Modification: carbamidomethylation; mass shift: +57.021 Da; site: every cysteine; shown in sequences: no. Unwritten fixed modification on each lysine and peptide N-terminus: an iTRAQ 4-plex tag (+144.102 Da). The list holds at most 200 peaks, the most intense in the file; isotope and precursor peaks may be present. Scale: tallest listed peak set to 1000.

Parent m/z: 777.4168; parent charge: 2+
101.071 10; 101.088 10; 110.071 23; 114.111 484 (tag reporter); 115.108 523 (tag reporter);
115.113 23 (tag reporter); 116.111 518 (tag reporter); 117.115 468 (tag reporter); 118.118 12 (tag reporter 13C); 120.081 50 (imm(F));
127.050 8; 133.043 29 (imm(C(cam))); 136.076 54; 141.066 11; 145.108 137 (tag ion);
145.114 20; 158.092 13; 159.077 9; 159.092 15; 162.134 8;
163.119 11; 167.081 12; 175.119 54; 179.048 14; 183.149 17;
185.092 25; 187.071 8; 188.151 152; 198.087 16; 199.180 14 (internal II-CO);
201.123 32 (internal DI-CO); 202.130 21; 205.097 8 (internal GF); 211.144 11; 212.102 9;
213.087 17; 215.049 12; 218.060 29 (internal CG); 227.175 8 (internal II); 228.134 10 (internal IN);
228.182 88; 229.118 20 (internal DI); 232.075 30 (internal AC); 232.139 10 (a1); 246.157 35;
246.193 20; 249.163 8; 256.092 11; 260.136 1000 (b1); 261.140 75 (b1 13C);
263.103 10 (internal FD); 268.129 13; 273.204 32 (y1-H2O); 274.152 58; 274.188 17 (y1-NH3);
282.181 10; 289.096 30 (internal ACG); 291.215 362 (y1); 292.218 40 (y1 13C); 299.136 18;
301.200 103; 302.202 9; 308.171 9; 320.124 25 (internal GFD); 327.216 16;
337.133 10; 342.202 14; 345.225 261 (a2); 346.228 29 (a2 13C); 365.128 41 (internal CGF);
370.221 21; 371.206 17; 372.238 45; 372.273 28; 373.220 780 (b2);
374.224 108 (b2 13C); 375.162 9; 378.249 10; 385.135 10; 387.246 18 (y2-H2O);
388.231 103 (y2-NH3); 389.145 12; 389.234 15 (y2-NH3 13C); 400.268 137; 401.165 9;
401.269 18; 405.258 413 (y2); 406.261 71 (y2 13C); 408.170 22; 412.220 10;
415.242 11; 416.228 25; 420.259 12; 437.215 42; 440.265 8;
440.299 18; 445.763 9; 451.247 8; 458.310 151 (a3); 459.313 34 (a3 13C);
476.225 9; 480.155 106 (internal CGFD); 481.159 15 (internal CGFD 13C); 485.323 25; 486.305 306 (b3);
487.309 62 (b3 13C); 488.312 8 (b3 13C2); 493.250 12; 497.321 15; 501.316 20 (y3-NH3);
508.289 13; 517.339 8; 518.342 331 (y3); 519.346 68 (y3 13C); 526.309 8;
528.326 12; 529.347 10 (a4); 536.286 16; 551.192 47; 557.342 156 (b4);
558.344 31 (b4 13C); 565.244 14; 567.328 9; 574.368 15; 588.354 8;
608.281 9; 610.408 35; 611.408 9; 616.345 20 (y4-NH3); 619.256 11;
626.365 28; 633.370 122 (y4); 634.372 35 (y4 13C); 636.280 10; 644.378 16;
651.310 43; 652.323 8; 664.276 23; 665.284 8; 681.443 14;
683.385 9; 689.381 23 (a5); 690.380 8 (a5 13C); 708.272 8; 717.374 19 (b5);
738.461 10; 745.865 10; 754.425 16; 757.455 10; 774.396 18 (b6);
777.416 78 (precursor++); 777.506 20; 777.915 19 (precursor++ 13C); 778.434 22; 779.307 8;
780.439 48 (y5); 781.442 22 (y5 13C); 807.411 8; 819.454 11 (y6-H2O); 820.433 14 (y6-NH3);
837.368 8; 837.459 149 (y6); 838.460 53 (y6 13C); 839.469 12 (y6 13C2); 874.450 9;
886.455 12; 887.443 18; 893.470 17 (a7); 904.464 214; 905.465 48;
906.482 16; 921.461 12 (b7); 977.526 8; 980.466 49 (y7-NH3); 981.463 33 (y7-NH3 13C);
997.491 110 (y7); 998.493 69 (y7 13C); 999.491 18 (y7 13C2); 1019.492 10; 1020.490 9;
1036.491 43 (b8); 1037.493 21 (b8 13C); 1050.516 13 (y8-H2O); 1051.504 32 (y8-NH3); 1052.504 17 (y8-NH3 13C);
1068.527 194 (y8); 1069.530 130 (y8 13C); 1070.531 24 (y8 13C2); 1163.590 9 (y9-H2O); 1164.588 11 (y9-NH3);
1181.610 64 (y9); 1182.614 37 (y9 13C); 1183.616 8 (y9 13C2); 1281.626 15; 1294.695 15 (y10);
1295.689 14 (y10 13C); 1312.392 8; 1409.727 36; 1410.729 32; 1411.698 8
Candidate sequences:
1) DIIACGFDINK, probability 0.99
Molecular formula: C63[13C]6H112N16[15N]2O20S | Calculated monoisotopic mass: 1552.8163 Da | Precursor mass error: +1.8 ppm | Matched intensity: 78% | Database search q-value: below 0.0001 | Protein match: Tryptophan--tRNA ligase, cytoplasmic (Wars1, P32921) | Organism: Mus musculus | Observed mass: 1552.819 Da | Order not shown by the fragments: none

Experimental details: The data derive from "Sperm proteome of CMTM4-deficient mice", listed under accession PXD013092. The sample originates from Mus musculus. The sample: material: sperm; itraq mix: Cmtm4 knockout and wild type. Protease for the digest: trypsin. For these measurements the instrument was Q Exactive.